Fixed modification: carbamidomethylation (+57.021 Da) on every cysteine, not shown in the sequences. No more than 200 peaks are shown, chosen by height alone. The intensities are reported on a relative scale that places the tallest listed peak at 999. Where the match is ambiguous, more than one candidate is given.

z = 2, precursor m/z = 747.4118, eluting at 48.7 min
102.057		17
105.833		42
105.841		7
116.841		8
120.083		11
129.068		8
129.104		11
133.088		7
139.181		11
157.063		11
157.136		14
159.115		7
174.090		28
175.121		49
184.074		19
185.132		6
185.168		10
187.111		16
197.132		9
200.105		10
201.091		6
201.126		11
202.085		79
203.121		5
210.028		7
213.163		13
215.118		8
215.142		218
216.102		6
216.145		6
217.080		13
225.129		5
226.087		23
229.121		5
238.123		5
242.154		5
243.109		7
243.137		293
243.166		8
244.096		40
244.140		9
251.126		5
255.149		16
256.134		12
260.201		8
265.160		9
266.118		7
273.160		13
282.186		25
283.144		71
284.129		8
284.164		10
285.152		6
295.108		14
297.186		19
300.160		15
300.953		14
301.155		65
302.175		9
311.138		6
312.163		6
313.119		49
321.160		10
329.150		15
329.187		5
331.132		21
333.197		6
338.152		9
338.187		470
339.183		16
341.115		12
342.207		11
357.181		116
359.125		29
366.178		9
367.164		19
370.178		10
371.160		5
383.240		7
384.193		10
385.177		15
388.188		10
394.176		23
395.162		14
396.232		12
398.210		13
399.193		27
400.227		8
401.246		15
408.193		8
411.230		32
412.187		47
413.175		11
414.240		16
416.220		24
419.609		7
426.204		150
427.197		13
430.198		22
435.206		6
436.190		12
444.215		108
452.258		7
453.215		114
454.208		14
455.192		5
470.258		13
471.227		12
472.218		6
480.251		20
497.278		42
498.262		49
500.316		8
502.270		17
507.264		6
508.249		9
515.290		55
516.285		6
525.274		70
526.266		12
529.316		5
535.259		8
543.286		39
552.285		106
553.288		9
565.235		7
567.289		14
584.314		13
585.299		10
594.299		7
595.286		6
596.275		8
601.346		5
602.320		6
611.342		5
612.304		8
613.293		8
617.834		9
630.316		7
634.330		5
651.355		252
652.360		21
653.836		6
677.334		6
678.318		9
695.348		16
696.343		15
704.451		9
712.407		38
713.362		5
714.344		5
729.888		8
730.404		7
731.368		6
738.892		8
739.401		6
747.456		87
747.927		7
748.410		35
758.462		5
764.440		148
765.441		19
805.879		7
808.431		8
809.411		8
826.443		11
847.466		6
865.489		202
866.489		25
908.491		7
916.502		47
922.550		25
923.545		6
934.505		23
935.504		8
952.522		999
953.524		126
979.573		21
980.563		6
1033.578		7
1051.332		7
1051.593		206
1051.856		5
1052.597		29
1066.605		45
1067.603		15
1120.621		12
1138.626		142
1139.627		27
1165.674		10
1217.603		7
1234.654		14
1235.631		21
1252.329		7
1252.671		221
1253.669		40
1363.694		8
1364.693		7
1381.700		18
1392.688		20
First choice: AGAEVSGPIPLPTER
Match probability: 90%
Theoretical neutral mass: 1492.7886 Da; Explained intensity: 5%; Bond coverage: 9 of 14; Species: Brochothrix thermosphacta; Neutral mass: 1492.809 Da; Order not fixed by the main ion series: A1-G2, P8-I9, P10-L11, P12-E14
Fragment matches:
175.121  y1
502.270  y4
712.407  y6
922.550  y8
979.573  y9
1066.605  y10
1165.674  y11
129.068  b2
200.105  b3
329.150  b4
388.188  y3-NH3
311.138  b4-H2O
301.155  a4
738.892  parent-NH3 2+
102.057  immonium E
1067.603  y10 isotope
Likely interfering peptide: LENSVSTIVVDYR/2 at m/z 747.90, with b2 243.137, y2 338.187, b3 357.181, b4 444.215, y3 453.215, b5 543.286, y4 552.285, b6 630.316, y5 651.355, b7 731.368, y6 764.440, y7 865.489, y8 952.522, y9 1051.593, y10 1138.626, y11 1252.671

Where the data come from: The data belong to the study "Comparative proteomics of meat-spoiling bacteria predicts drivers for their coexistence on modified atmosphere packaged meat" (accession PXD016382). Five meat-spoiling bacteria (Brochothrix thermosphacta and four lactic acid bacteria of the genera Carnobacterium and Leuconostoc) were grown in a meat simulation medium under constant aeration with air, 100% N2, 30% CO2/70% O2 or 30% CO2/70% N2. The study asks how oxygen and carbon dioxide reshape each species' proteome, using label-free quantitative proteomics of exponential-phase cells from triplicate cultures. Conditions of this sample: material: bacterial cells; medium: meat simulation medium; time: exponential growth phase. Proteolysis was carried out with trypsin. Instrument: Q Exactive HF-X, HCD.